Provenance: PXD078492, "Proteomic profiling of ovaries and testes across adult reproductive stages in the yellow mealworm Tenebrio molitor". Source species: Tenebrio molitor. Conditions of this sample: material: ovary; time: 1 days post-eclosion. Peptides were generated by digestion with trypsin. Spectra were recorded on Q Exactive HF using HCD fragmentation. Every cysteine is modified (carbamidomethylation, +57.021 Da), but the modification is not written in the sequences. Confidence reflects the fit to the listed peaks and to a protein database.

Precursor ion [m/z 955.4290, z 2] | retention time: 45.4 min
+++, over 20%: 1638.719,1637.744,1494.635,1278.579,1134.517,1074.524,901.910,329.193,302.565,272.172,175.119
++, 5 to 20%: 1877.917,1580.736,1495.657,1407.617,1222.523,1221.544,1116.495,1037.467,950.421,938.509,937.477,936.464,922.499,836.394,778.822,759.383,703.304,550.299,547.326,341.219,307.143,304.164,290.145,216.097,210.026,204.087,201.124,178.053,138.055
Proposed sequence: ISSQSEGSPSNGNDFVER
Certainty: 99%
Molecular formula: C77H120N24O33
Mass error: -0.8 ppm
Intensity explained: 42%
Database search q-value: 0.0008
Protein match: PX domain-containing protein (GEV33_006407, A0A8J6LBX0)
Residues: 6-23
Taxon: Tenebrio molitor
Peak labels: {"175.119": "y1", "201.124": "b2", "216.097": "SQ internal", "304.164": "y2", "550.299": "y4", "836.394": "y7", "950.421": "y8", "1037.467": "y9", "1116.495": "y10-H2O", "1134.517": "y10", "1221.544": "y11", "1278.579": "y12", "1407.617": "y13", "1494.635": "y14"}